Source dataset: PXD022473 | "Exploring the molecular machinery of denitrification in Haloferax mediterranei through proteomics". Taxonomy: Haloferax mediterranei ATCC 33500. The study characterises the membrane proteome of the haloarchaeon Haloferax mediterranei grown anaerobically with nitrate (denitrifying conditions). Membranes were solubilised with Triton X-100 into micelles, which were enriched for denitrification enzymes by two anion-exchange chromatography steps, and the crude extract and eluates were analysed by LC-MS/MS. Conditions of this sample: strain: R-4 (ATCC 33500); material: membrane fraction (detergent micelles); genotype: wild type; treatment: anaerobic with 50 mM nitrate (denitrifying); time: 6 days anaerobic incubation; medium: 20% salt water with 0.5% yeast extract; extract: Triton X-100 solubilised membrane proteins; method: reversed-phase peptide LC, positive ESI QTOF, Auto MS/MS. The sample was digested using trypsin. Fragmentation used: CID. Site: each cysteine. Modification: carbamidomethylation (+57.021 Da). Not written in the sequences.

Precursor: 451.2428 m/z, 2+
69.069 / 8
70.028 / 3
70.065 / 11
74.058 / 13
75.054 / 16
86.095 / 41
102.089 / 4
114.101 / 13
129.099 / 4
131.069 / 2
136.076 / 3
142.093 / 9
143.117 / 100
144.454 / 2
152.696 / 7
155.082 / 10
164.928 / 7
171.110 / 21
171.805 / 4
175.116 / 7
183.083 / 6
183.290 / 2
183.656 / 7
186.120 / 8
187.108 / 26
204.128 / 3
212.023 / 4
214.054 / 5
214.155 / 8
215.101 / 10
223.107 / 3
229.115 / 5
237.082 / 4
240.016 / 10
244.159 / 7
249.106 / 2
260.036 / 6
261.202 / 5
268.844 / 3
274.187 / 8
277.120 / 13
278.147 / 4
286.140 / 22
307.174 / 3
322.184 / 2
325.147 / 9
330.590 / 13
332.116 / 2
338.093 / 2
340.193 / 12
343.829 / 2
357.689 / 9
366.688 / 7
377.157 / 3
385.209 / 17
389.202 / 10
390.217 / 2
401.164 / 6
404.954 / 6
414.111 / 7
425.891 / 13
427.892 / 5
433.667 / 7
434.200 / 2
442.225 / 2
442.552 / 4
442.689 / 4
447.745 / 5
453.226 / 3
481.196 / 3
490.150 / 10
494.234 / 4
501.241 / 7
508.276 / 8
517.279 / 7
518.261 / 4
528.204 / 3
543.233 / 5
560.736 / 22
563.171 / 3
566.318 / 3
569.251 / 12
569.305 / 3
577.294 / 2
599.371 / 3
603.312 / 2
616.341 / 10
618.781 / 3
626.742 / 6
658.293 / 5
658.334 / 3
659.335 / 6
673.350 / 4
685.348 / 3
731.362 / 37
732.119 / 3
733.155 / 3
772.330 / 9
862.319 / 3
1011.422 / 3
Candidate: GIDVQDVR [0.95]
Precursor error: +5.0 ppm
Share of listed intensity explained: 33%
Bond coverage: 5 of 7
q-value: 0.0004
Source protein: ATP-binding cassette domain-containing protein (HFX_1078, I3R3I4)
Organism: Haloferax mediterranei
Measured neutral mass: 900.471 Da
Annotation:
175.116 → y1+
274.187 → y2+
517.279 → y4+
616.341 → y5+
731.362 → y6+
171.110 → b2+
286.140 → b3+
385.209 → b4+
143.117 → a2+
86.095 → Imm-L/I